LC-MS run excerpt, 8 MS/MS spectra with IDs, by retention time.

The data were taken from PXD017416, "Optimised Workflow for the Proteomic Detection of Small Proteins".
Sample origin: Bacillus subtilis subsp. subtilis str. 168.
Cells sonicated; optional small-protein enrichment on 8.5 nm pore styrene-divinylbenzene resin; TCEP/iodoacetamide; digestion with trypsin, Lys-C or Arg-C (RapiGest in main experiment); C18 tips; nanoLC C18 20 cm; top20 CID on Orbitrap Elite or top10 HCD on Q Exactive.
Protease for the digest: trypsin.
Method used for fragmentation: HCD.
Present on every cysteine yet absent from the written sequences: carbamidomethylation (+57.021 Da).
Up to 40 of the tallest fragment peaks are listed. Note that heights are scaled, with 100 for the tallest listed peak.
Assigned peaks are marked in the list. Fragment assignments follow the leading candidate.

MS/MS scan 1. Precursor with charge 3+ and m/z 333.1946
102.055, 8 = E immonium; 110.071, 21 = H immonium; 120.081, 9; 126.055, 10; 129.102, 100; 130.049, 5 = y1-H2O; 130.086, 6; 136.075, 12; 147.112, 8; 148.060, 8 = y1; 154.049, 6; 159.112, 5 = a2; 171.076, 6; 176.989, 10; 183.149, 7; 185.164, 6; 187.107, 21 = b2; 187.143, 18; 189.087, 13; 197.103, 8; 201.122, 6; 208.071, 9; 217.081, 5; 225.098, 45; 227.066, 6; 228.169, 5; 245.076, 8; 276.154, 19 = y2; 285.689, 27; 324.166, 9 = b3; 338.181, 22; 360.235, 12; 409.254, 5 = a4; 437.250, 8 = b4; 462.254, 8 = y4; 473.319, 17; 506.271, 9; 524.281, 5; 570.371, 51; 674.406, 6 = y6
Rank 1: VSHLVSVKE
Chance of being right: 99%

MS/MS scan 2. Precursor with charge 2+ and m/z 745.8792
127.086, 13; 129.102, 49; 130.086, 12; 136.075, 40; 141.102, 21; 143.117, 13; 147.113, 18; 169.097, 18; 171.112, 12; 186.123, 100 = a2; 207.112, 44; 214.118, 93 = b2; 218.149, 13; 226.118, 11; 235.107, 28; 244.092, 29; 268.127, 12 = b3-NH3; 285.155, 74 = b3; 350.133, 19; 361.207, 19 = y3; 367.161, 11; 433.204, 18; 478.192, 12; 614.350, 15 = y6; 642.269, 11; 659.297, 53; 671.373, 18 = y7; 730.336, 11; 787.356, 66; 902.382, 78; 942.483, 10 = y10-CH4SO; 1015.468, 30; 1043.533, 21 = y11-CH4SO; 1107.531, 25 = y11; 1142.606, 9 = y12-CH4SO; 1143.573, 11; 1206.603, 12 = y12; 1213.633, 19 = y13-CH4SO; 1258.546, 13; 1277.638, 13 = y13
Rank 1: NVAVTSTM[Oxidation]GPGVKVD
Chance of being right: 90%

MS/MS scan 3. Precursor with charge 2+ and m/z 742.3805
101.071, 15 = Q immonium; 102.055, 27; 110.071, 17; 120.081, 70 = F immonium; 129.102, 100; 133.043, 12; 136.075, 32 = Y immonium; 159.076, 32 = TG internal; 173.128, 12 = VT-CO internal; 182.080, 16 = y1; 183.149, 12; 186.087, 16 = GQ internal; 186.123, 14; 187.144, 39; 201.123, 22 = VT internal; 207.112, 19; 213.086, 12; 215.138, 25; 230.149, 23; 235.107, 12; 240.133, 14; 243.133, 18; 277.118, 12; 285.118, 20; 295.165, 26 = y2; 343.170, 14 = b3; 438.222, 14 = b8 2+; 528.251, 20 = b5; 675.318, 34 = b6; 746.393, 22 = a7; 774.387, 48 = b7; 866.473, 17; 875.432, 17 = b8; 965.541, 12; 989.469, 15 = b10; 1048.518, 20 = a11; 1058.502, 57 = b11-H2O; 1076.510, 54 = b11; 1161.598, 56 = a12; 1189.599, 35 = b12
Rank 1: RADGQFVTGGSILY
Chance of being right: 99%

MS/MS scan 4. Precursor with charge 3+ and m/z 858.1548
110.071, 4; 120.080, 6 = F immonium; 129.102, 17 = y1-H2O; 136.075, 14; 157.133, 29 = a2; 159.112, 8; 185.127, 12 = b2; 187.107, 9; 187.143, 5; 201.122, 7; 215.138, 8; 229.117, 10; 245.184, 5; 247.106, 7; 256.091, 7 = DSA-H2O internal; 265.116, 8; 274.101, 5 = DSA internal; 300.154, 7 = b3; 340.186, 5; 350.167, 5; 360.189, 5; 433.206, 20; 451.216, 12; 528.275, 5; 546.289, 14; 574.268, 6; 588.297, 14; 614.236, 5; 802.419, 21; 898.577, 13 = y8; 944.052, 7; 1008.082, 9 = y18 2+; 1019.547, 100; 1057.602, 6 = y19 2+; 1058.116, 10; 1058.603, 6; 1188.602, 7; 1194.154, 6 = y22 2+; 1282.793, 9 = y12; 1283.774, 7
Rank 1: AIDSAVEELTFIAGQKPVVTRAKK isolated at M+1
Chance of being right: 90%

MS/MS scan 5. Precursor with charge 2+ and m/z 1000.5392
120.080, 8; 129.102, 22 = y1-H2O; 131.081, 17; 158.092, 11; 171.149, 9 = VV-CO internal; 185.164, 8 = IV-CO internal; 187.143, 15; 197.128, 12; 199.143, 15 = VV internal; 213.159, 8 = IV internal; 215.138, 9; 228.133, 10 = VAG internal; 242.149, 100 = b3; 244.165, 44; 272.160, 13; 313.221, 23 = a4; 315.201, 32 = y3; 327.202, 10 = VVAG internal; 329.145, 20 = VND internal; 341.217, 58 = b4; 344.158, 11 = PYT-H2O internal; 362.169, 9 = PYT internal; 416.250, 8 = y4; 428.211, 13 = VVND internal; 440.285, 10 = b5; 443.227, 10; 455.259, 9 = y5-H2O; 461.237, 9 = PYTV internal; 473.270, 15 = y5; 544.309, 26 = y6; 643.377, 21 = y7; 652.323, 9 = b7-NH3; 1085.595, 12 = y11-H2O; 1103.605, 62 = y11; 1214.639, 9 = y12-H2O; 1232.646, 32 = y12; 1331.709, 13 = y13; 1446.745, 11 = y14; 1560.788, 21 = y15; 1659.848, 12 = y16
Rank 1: GAIVVNDVEPYTVVAGTPAK
Chance of being right: 98%

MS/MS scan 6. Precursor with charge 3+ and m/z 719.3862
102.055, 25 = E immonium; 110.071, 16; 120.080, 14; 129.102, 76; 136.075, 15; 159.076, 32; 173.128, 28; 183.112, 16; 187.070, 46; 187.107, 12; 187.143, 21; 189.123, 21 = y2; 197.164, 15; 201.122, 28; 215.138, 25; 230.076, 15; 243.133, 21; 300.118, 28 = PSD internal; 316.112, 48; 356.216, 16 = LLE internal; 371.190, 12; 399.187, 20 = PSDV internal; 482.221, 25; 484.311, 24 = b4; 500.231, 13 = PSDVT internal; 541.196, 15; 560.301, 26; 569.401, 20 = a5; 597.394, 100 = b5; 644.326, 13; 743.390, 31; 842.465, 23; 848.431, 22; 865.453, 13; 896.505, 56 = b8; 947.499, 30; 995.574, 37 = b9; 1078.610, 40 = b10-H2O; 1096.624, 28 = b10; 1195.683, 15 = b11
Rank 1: KLLEIPSDVTVTLNDNNTVA
Chance of being right: 90%

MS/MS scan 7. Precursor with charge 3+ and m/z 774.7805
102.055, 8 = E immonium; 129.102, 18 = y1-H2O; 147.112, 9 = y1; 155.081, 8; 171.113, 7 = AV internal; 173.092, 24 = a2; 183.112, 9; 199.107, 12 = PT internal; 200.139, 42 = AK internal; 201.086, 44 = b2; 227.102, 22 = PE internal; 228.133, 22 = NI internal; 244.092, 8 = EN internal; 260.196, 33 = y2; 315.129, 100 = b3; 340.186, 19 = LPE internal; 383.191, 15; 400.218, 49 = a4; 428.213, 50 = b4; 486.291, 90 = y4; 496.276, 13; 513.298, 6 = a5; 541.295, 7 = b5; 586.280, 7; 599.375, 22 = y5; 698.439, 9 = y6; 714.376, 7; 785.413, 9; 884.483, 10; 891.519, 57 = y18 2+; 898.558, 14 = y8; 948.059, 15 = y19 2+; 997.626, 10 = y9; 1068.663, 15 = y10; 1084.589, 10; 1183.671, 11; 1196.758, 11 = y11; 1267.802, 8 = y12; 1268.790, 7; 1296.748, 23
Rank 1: AENIIPTSTGAAKAVSLVLPELK
Chance of being right: 99%

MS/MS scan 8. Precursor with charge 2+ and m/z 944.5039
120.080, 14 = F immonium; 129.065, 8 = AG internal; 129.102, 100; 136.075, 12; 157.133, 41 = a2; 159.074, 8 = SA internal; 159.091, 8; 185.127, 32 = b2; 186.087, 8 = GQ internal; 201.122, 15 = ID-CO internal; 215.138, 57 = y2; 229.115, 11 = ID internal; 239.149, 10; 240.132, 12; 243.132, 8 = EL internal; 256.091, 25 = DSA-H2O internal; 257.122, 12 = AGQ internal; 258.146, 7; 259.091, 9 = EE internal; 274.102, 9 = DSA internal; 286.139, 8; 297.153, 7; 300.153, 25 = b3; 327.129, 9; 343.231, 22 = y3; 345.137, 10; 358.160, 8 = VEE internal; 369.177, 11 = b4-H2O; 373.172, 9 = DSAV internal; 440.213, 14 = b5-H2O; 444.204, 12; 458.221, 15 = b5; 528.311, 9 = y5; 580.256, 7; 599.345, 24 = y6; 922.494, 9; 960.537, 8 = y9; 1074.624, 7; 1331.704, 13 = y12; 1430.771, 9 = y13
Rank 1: AIDSAVEELTFIAGQKPV
Chance of being right: 99%